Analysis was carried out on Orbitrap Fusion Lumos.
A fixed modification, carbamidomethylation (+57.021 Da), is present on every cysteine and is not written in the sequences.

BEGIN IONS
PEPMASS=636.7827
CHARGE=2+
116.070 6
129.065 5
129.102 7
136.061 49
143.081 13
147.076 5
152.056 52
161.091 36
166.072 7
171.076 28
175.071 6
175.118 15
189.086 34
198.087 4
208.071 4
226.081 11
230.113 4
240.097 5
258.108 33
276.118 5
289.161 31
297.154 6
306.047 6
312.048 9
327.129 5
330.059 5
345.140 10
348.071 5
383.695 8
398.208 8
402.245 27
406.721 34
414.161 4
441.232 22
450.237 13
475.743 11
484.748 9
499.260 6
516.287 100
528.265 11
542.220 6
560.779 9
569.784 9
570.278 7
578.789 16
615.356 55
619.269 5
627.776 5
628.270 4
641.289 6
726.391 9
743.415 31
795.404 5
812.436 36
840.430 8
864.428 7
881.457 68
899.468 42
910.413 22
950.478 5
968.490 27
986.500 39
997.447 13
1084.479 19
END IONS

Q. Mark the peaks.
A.
| m/z | ion |
|---|---|
| 147.076 | internal-SS-CO |
| 161.091 | a2+ |
| 171.076 | b2-H2O+ |
| 175.071 | internal-SS |
| 175.118 | y1+ |
| 189.086 | b2+ |
| 258.108 | b3-H2O+ |
| 276.118 | b3+ |
| 289.161 | y2+ |
| 345.140 | b4-H2O+ |
| 402.245 | y3+ |
| 406.721 | y7-H3PO4++ |
| 450.237 | y8-H3PO4++ |
| 499.260 | y4-NH3+ |
| 516.287 | y4+ |
| 615.356 | y5+ |
| 627.776 | prec-H2O++ |
| 628.270 | prec-NH3++ |
| 726.391 | y6-NH3+ |
| 743.415 | y6+ |
| 812.436 | y7-H3PO4+ |
| 899.468 | y8-H3PO4+ |
| 910.413 | y7+ |
| 986.500 | y9-H3PO4+ |
| 997.447 | y8+ |
| 1084.479 | y9+ |

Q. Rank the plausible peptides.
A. TSSSS(ph)QVNLNR
Reliability: 0.99

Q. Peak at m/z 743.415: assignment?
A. It is y6+ at m/z 743.415: the last 6 residues (QVNLNR), charge 1+.